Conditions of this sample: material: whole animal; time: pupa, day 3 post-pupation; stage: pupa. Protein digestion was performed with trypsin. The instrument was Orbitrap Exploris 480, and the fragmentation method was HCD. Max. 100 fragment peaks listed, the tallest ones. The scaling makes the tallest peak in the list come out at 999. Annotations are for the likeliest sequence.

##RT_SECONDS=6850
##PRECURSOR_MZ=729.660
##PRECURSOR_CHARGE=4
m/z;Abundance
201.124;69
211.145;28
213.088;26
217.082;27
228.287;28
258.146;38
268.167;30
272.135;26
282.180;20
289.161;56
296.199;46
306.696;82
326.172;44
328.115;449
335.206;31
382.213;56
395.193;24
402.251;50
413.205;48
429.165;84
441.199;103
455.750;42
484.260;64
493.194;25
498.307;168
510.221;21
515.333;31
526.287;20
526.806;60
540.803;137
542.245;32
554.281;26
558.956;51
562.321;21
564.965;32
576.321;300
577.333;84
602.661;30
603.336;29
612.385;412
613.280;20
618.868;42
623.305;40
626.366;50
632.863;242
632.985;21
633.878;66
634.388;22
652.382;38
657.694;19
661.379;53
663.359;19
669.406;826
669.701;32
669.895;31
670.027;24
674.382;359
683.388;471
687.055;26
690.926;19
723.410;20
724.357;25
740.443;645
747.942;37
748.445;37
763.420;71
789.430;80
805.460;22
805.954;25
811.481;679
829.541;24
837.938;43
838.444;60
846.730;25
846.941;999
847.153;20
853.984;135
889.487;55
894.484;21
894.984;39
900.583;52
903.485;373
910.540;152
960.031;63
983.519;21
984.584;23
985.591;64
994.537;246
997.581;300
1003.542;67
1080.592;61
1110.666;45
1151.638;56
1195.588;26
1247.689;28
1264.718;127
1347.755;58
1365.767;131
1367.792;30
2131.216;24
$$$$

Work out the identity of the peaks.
{"289.161": "y2", "402.251": "y3", "515.333": "y4", "612.385": "y5", "306.696": "y5²⁺", "669.406": "y6", "335.206": "y6²⁺", "740.443": "y7", "811.481": "y8", "910.540": "y9", "997.581": "y10", "1110.666": "y11", "669.895": "y13²⁺", "498.307": "b4", "626.366": "b5", "763.420": "b6", "382.213": "b6²⁺", "455.750": "b7²⁺", "484.260": "b8²⁺", "1080.592": "b9", "540.803": "b9²⁺", "1151.638": "b10", "576.321": "b10²⁺", "1264.718": "b11", "632.863": "b11²⁺", "1365.767": "b12", "683.388": "b12²⁺", "789.430": "b14²⁺", "846.941": "b15²⁺", "564.965": "b15³⁺", "903.485": "b16²⁺", "602.661": "b16³⁺", "960.031": "b17²⁺", "1003.542": "b18²⁺", "272.135": "y2-NH3", "652.382": "y6-NH3", "723.410": "y7-NH3", "661.379": "y13-NH3²⁺", "1247.689": "b11-NH3", "1347.755": "b12-H2O", "674.382": "b12-H2O²⁺", "837.938": "b15-H2O²⁺", "894.484": "b16-H2O²⁺", "994.537": "b18-H2O²⁺", "201.124": "LS internal", "211.145": "PL internal", "213.088": "PD internal", "258.146": "SVA internal", "268.167": "GPL internal", "328.115": "PDD internal", "429.165": "TPDD internal", "441.199": "PDDL internal", "554.281": "PDDLL internal", "838.444": "b15-H2O²⁺+i", "894.984": "b16-H2O²⁺+i"}

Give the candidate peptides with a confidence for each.
* RLLDQHFGLALTPDDLLSVAAGPLLNR (prob. 0.99)

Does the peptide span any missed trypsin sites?
Yes, 1; the enzyme did not cut after R1.

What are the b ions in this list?
b4, b5, b6, b7, b8, b9, b10, b11, b12, b14, b15, b16, b17 and b18.

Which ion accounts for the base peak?
m/z 846.941 is labelled b15²⁺, which refers to the first 15 residues (RLLDQHFGLALTPDD), charge 2+.